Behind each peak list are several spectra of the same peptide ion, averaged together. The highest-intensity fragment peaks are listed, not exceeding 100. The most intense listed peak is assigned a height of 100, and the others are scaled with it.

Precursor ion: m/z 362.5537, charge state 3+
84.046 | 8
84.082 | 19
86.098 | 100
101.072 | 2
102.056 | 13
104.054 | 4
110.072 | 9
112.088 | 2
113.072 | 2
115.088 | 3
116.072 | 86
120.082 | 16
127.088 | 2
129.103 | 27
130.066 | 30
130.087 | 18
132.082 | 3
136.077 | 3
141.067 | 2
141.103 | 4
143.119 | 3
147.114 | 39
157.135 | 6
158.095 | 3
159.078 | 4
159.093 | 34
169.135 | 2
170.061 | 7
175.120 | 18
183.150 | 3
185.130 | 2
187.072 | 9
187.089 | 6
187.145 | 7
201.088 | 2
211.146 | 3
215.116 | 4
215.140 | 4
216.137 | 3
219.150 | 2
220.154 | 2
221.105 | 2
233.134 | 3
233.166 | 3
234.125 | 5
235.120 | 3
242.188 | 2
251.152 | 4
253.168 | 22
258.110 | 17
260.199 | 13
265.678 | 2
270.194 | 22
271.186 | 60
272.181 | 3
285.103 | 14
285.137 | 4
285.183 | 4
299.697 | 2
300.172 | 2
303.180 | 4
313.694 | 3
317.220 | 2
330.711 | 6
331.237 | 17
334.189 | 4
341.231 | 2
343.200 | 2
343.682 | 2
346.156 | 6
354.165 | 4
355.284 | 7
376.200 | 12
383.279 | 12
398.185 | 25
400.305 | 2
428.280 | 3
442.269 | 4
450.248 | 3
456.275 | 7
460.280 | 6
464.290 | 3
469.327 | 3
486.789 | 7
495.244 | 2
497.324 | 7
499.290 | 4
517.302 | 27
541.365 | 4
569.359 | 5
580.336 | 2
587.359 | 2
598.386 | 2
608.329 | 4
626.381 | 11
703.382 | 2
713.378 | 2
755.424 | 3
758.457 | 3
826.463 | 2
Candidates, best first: {"LRLWGEALK": 0.99}
PTMs: none; Calculated mass: 1084.6393 Da; Explained intensity: 50%; Bonds covered: 8 of 8; Protein: Holo-[acyl-carrier-protein] synthase (acpS, P24224); Position in protein: 89-97; Species: Escherichia coli; Order not shown by the fragments: none
What each peak is:
147.114  y1
260.199  y2
331.237  y3
460.280  y4
517.302  y5
703.382  y6
486.789  y8^2
270.194  b2
383.279  b3
569.359  b4
285.183  b4^2
626.381  b5
313.694  b5^2
755.424  b6
826.463  b7
129.103  y1-H2O
130.087  y1-NH3
242.188  y2-H2O
442.269  y4-H2O
499.290  y5-H2O
343.682  y6-NH3^2
253.168  b2-NH3
127.088  b2-NH3^2
355.284  a3
541.365  a4
598.386  a5
258.110  int GEA
456.275  int RLW
84.046  imm(E-H2O)
84.082  imm(K-NH3)
86.098  imm(L/I)
102.056  imm(E)
112.088  imm(R-NH3)
159.093  imm(W)

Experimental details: The sample material stems from Escherichia coli. Tandem mass spectra were obtained by HCD.